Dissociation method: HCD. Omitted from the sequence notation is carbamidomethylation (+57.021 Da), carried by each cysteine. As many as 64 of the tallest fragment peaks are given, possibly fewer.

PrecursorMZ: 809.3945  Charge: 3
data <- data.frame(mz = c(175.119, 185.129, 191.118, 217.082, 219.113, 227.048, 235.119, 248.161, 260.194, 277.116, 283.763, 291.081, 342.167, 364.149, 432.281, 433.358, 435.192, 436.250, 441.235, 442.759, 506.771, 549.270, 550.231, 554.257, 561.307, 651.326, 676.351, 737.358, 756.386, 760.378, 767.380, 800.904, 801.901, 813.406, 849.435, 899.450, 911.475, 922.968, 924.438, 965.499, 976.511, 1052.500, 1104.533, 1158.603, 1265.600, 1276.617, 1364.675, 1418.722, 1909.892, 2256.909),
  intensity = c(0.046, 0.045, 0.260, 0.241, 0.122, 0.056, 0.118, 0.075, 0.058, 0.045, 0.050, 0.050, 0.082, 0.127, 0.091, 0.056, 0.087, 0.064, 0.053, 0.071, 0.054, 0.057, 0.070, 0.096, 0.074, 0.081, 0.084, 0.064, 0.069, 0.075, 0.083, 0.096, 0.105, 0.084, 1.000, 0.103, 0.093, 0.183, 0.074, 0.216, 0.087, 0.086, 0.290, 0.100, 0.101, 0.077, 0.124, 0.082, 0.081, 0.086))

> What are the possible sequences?
FASEFFPHVVDVTHHEDALTK
Probability correct: 99%

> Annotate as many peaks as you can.
- y2, 248.161
- y4, 432.281
- y6, 676.351
- y7, 813.406
- y11, 1265.600
- y12, 1364.675
- y14++, 800.904
- y15++, 849.435
- y16++, 922.968
- y19++, 1104.533
- y20+++, 760.378
- b2, 219.113
- b4, 435.192
- b11, 1276.617
- y18-NH3++, 1052.500
- a2, 191.118
- AL internal, 185.129
- SE internal, 217.082
- PH internal, 235.119
- EF internal, 277.116
- SEF internal, 364.149